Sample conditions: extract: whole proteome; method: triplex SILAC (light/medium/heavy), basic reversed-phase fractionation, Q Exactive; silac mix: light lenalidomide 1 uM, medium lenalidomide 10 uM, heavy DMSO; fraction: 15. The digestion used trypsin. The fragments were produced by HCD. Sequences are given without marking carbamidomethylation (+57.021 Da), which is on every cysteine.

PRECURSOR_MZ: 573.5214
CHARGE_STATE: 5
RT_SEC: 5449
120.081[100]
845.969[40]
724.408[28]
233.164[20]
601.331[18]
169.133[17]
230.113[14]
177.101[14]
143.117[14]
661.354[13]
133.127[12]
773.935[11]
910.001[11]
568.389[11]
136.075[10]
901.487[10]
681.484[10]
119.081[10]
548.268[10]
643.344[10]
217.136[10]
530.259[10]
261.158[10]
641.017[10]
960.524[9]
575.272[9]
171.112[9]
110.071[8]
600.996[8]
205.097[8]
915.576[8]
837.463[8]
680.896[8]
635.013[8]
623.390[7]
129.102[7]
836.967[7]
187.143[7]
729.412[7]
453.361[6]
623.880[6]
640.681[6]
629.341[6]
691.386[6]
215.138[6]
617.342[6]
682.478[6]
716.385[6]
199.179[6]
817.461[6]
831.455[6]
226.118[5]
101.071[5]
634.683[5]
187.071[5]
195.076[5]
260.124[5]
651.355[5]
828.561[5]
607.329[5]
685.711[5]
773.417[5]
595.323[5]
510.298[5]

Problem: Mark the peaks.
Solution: 510.30 [y8(2+)] | 680.90 [y11(2+)] | 724.41 [y12(2+)] | 773.94 [y13(2+)] | 817.46 [y14(2+)] | 845.97 [y15(2+)] | 910.00 [y16(2+)] | 960.52 [y17(2+)] | 640.68 [y17(3+)] | 261.16 [b2] | 548.27 [b5] | 661.35 [b6] | 831.46 [b8] | 129.10 [y1-H2O] | 836.97 [y15-H2O(2+)] | 837.46 [y15-NH3(2+)] | 901.49 [y16-NH3(2+)] | 530.26 [b5-H2O] | 643.34 [b6-H2O] | 233.16 [a2] | 143.12 [int LG-CO] | 171.11 [int LG] | 177.10 [int FG-CO] | 187.07 [int GE] | 187.14 [int TI-CO] | 205.10 [int FG] | 215.14 [int TI] | 230.11 [int TQ] | 101.07 [immonium Q] | 110.07 [immonium H] | 120.08 [immonium F] | 641.02 [y17(3+) 13C]

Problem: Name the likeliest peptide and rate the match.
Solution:
  LFGETILGLTQGSVSDLLARPKPWHK | 0.99

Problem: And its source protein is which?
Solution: Homeobox protein cut-like 1 (CUX1, P39880), residues 1148 to 1173.

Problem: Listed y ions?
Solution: y8, y11, y12, y13, y14, y15, y16 and y17.

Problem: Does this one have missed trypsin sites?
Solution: No.

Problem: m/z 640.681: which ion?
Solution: That's y17(3+) at m/z 640.681, in other words the last 17 residues (TQGSVSDLLARPKPWHK), charge 3+.